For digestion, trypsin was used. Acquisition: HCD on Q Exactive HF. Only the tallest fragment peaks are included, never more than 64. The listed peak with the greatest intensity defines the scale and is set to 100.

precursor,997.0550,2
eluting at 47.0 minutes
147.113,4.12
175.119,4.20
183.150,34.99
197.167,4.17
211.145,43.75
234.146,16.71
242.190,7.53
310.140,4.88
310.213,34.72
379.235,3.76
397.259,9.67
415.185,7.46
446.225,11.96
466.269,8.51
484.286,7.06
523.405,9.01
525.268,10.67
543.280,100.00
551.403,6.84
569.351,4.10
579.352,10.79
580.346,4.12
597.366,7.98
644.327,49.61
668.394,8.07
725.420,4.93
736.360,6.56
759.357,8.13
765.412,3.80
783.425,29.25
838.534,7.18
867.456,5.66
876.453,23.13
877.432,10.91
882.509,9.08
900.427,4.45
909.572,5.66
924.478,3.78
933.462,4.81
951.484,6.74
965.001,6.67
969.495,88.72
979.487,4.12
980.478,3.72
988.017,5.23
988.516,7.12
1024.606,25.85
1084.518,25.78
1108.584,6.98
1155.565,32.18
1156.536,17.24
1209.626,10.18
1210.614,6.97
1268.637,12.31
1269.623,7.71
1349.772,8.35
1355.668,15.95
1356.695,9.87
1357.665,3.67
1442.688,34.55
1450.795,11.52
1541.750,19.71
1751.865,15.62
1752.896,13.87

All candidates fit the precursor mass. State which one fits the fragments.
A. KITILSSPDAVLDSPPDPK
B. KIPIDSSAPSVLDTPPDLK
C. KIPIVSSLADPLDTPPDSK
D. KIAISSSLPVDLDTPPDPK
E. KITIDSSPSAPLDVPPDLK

C; KIPIVSSLADPLDTPPDSK.

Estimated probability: 99%
Assignments: y1 (147.113) | y2 (234.146) | y4 (446.225) | y5 (543.280) | y6 (644.327) | y7 (759.357) | y9 (969.495) | y10 (1084.518) | y11 (1155.565) | y12 (1268.637) | y13 (1355.668) | y14 (1442.688) | y15 (1541.750) | y17++ (876.453) | b2 (242.190) | b8 (838.534) | b9 (909.572) | b10 (1024.606) | b13 (1349.772) | b14 (1450.795) | y5-H2O (525.268) | y9-H2O (951.484) | y17-H2O++ (867.456) | y18-NH3++ (924.478) | prec-NH3++ (988.516) | int(IP-CO) (183.150) | int(IP) (211.145) | int(PPD) (310.140) | int(PIV) (310.213) | int(PIVSSL) (597.366)